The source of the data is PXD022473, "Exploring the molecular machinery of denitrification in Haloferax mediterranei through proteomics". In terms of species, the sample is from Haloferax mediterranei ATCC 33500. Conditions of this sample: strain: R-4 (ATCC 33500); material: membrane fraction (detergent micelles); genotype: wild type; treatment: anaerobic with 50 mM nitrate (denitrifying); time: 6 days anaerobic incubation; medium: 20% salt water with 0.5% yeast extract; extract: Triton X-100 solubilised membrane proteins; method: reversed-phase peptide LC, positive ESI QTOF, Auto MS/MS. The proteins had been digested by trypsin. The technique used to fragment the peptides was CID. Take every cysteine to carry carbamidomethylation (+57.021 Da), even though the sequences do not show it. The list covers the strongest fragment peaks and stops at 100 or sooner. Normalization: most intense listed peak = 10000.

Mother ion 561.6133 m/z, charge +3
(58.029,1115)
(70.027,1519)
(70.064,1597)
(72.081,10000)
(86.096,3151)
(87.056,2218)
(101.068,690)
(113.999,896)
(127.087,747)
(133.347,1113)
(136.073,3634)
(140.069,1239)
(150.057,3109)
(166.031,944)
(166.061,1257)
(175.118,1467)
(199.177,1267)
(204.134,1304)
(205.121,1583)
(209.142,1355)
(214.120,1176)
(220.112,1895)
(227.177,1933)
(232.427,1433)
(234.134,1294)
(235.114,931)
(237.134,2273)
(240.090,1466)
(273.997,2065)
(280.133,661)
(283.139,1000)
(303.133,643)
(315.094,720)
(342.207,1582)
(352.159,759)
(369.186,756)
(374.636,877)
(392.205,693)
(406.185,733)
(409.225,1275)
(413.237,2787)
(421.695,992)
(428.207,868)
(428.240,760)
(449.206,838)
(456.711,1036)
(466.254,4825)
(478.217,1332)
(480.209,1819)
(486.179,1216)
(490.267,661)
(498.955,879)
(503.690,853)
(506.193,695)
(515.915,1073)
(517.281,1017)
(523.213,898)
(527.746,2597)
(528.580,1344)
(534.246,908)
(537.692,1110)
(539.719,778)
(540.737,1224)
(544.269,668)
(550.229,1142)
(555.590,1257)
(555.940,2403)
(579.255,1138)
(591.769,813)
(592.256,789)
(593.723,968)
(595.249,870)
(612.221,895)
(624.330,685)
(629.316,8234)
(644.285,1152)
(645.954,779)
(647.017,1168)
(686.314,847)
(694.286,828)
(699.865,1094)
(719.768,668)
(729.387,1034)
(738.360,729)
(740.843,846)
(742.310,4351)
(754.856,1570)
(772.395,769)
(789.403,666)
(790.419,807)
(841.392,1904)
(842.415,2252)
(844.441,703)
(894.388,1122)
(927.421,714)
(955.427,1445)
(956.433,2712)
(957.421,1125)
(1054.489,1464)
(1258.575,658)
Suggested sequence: VHDQFDVNVYGPHR - probable, 90%
Molecular formula: C75H107N23O22
Theoretical neutral mass: 1681.7961 Da
Precursor mass error: +13.0 ppm
Backbone bonds with an ion: 11 of 13
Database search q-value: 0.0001
Source protein: SDR family oxidoreductase (yusZ4, I3R2E7)
Position in protein: 98-111
Precursor neutral mass: 1681.818 Da
Explained peaks: 70.06 = immonium P, 72.08 = immonium V, 87.06 = immonium N, 136.07 = immonium Y, 175.12 = y1, 205.12 = y3²⁺, 209.14 = a2, 237.13 = b2, 352.16 = b3, 392.21 = y3-NH3, 409.23 = y3, 466.25 = y4, 478.22 = b8²⁺, 527.75 = b9²⁺, 528.58 = y13³⁺, 555.94 = p-NH3³⁺, 629.32 = y5, 686.31 = b12²⁺, 742.31 = b6, 754.86 = b13²⁺, 841.39 = b7, 842.42 = y7, 955.43 = b8, 1054.49 = b9